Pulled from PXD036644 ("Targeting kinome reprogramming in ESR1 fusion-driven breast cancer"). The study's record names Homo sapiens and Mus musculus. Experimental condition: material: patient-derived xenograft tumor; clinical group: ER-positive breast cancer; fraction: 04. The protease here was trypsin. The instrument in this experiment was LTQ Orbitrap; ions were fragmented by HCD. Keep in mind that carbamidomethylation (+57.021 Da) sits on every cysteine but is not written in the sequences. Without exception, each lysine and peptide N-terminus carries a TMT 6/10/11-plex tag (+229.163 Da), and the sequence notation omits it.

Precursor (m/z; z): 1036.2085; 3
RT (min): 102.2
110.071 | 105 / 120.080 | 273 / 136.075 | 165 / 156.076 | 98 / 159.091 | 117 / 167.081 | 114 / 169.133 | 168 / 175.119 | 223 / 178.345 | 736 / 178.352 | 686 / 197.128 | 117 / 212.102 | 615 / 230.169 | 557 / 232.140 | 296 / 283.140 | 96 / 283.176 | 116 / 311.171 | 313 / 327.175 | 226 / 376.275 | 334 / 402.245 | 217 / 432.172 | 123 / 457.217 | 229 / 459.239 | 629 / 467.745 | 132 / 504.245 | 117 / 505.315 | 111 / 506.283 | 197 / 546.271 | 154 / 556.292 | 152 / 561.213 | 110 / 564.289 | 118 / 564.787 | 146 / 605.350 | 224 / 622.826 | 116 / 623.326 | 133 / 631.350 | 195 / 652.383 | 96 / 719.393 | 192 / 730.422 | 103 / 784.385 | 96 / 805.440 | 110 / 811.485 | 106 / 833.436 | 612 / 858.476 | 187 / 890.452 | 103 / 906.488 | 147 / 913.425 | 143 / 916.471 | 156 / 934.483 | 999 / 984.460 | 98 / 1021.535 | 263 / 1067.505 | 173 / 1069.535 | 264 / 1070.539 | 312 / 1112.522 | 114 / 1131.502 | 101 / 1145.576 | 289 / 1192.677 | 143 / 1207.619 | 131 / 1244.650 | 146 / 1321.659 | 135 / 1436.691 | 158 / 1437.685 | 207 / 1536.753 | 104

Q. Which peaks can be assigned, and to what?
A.
* 175.12 = y1+
* 232.14 = y2+
* 402.25 = y4+
* 631.35 = y6+
* 730.42 = y7+
* 858.48 = y8+
* 1021.54 = y9+
* 1207.62 = y10+
* 1321.66 = y11+
* 1436.69 = y12+
* 506.28 = b2+
* 605.35 = b3+
* 719.39 = b5+
* 833.44 = b6+
* 934.48 = b7+
* 1145.58 = b9+
* 1244.65 = b10+
* 916.47 = b7-H2O+
* 805.44 = a6+
* 906.49 = a7+
* 311.17 = int PNV
* 120.08 = immonium F
* 136.08 = immonium Y
* 159.09 = immonium W
* 230.17 = intact tag
* 1437.69 = y12+ 13C

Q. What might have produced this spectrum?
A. EFVGGNTPNVLTLVDNWYQVTQGIGR, 0.99

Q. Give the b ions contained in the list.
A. b2, b3, b5, b6, b7, b9 and b10.

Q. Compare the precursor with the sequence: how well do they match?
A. The error is -1.6 ppm relative to the theoretical m/z of 1036.2102.

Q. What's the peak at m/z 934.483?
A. The identity of the m/z 934.483 peak is b7+: the first 7 residues (EFVGGNT), charge 1+.